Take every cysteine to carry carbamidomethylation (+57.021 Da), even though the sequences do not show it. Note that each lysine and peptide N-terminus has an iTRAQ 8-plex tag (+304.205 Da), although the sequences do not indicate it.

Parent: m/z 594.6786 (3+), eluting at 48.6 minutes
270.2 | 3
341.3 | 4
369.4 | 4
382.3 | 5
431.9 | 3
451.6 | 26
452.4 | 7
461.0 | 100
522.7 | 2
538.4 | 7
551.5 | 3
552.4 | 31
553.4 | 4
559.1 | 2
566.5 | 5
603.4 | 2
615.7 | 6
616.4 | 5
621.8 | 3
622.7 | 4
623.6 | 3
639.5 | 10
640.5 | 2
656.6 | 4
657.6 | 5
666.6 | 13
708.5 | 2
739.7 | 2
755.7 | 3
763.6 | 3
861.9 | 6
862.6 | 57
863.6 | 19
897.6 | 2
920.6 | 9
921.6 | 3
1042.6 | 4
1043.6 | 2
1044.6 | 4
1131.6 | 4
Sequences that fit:
1) VFDPVPDGVTK	99%
Theoretical neutral mass: 1781.0185 Da | Error: -2.5 ppm | Intensity explained: 76% | Bond coverage: 8 of 10 | Protein match: ATP-dependent RNA helicase A (Dhx9, A0A8I6ABZ7) | Precursor neutral mass: 1781.014 Da
Peaks accounted for: 461.0 y6^2+; 862.6 b5; 552.4 y2; 451.6 y1; 863.6 b5 M+1; 666.6 b10^2+ or b3; 920.6 y6; 452.4 y1 M+1; 566.5 b8^2+; 553.4 y2 M+1; 1131.6 b8; 431.9 b5^2+; 763.6 b4; 921.6 y6 M+1; 551.5 b2; 708.5 y4; 559.1 y8^2+

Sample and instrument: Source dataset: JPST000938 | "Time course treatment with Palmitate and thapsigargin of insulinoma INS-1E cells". The sample comes from Rattus rattus. Conditions of this sample: material: INS-1E insulinoma cells; strain: INS-1E. Protease: trypsin. Data were collected with CID fragmentation on LTQ Orbitrap Velos. The fragment scans are low resolution (about ±0.5 m/z).